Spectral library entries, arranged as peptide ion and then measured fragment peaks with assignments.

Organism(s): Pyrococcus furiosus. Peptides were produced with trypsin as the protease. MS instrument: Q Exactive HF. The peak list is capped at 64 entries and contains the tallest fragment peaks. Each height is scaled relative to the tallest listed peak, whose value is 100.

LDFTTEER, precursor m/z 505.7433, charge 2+
206.649 <100>;
120.081 <71> [imm F];
782.367 <47> [y6];
294.008 <41>;
341.102 <37>;
635.298 <34> [y5];
175.119 <30> [y1];
201.123 <27> [a2];
897.392 <26> [y7];
165.055 <22>;
304.162 <22> [y2];
534.252 <19> [y4];
369.984 <18>;
178.053 <14>;
229.119 <13> [b2];
275.997 <12>;
183.113 <11>;
386.161 <8>;
235.105 <7>;
187.216 <7>;
210.024 <7>;
387.994 <6>;
289.590 <6>;
309.042 <6>;
255.116 <6>;
316.169 <6>;
113.358 <6>;
117.485 <5>
Confidence in the match: high, 99%

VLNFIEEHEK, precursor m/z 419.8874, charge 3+
185.165 <100> [a2];
120.081 <95> [imm F];
234.125 <90> [internal-NF-28];
671.298 <56> [y5];
784.383 <44> [y6];
413.214 <38> [y3];
228.134 <38> [internal-LN];
110.072 <37> [imm H];
267.109 <34> [internal-EH];
149.023 <29>;
233.165 <25> [internal-FI-28];
396.151 <22> [internal-EEH];
130.072 <22>;
207.150 <22>;
262.118 <21> [internal-NF];
213.160 <21> [b2];
653.288 <20> [y5-18];
542.271 <20>;
217.097 <18>;
378.139 <17> [internal-EEH-18];
175.095 <17>;
330.171 <16>;
931.455 <15> [y7];
375.201 <15> [internal-LNF];
129.102 <14> [y1-18];
258.145 <14> [y2-18];
183.112 <14>;
525.193 <12> [internal-EEHE];
249.098 <11> [internal-EH-18];
638.275 <11>;
211.108 <11>;
216.123 <10>;
312.715 <10>;
313.188 <10>;
276.156 <9> [y2];
245.092 <8>;
509.237 <8> [internal-IEEH];
347.159 <8>;
541.349 <6>;
524.243 <6> [y4-18];
147.113 <6> [y1];
123.117 <6>;
327.202 <6> [b3];
200.139 <6> [internal-LN-28];
481.240 <6>;
202.108 <6>;
443.265 <5>;
249.978 <5>;
507.182 <4>;
395.206 <4> [y3-18];
656.296 <4>;
285.119 <4>;
289.953 <4>;
261.160 <3> [internal-FI];
172.076 <3>;
424.148 <3>;
1045.498 <3> [y8];
240.135 <3>;
189.102 <3>;
466.233 <3> [y7^2];
141.102 <3>;
794.366 <3>;
165.055 <3>;
148.074 <3>
Confidence in the match: high, 99%

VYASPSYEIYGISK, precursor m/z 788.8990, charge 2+
136.076 <100> [imm Y];
235.144 <82> [a2];
206.630 <61>;
263.139 <51> [b2];
342.202 <17>;
567.311 <15> [y5];
334.176 <15> [b3];
1156.567 <12>;
129.102 <11> [y1-18];
411.222 <9>;
147.113 <9> [y1];
404.249 <9> [y4];
494.259 <8>;
324.191 <7>;
477.197 <7> [internal-PSYE];
260.193 <7>;
361.243 <6>;
175.119 <6>;
590.279 <6> [internal-PSYEI];
229.119 <5>;
304.133 <5>;
159.076 <5> [internal-AS];
262.259 <5>;
371.191 <5>;
289.692 <5>;
234.144 <5> [y2];
625.350 <5>;
1059.552 <5>;
528.768 <4>;
180.230 <4>;
161.707 <4>;
280.873 <4>
Confidence in the match: high, 99%